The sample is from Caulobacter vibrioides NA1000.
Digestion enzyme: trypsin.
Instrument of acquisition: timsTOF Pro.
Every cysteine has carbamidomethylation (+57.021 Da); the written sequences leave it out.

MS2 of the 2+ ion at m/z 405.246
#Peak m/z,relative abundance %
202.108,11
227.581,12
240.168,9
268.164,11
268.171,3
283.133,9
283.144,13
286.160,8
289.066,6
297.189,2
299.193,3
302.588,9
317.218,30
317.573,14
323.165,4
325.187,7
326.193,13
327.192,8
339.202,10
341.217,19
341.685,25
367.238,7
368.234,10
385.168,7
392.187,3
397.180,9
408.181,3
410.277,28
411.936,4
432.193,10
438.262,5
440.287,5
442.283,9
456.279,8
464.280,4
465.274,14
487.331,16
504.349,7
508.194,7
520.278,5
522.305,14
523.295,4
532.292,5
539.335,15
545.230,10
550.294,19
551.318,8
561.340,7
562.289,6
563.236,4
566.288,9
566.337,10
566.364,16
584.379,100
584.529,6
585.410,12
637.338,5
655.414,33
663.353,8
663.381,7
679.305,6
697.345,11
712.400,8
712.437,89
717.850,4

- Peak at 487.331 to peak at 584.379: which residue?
  Here the gap is 97.048, a match for proline (P) with its residue mass of 97.053.

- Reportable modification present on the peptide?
  None to report.

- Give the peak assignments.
  317.218  y3
487.331  y5
584.379  y6
655.414  y7
712.437  y8
323.165  b4
550.294  b7
663.381  b8
532.292  b7-H2O
522.305  a7
268.164  int(PGI)
325.187  int(PGIG)
339.202  int(APGI)
341.217  int(GIGI)

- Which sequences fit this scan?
  PGAPGIGIK (confidence 99%)